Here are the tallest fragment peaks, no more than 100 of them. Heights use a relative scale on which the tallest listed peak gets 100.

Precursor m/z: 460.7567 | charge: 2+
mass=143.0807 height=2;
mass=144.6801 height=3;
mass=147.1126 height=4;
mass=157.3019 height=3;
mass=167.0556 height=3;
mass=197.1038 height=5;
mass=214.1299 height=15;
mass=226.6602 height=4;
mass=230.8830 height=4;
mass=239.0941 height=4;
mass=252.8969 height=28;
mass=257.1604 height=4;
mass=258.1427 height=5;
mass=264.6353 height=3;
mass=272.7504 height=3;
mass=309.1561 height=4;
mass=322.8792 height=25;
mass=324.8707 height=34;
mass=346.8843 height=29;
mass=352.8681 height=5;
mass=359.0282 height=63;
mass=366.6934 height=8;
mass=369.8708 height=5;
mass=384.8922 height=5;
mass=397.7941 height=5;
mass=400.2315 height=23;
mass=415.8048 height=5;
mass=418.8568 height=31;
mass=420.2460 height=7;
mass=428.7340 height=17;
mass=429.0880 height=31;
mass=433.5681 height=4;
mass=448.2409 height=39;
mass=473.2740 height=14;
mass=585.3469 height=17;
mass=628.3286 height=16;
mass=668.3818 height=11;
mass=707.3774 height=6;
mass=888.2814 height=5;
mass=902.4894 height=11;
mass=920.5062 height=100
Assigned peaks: 147.11 is y1; 473.27 is y4; 707.38 is y6; 214.13 is b2; 448.24 is b4; 257.16 is y2-H2O; 258.14 is y2-NH3; 197.10 is b2-NH3; 264.64 is b5-NH3 2+; 628.33 is b6-H2O; 420.25 is a4; 920.51 is precursor
Possible sequences: {"GRPHPTQK": "speculative"}
Measured neutral mass: 919.499 Da

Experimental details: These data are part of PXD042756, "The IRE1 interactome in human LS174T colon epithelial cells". The sample comes from Homo sapiens. Conditions of this sample: strain: LS174T; material: colon epithelial cell line. For digestion, trypsin was used. These spectra were measured on Q Exactive. The software merged each recognised isotope cluster into one peak at charge 1.